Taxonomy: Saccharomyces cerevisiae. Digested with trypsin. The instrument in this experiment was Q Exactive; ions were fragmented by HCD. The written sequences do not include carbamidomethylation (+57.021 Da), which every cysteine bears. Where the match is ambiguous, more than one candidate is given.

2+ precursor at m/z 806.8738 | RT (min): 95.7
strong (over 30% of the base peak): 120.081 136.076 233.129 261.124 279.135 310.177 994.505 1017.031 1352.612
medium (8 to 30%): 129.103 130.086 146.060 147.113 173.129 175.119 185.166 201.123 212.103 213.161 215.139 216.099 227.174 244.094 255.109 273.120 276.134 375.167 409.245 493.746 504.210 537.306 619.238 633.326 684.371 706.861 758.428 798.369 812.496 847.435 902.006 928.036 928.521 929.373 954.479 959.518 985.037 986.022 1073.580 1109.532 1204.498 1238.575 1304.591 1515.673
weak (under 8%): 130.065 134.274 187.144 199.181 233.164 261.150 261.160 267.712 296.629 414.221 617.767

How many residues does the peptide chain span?
Residues: 12.

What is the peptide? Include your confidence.
PYNEDFYFQVYK
Confidence: confident

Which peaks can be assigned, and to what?
147.113 = y1, 310.177 = y2, 409.245 = y3, 537.306 = y4, 684.371 = y5, 847.435 = y6, 994.505 = y7, 1109.532 = y8, 1238.575 = y9, 1352.612 = y10, 1515.673 = y11, 261.124 = b2, 375.167 = b3, 504.210 = b4, 619.238 = b5, 929.373 = b7, 1204.498 = b9, 129.103 = y1-18, 130.086 = y1-17, 233.129 = a2, 216.099 = internal NE-28, 244.094 = internal NE, 276.134 = internal FQ, 120.081 = Imm-F, 136.076 = Imm-Y

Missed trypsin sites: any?
It has none.

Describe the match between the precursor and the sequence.
The calculated value is m/z 806.8696, and the resulting error is +5.3 ppm.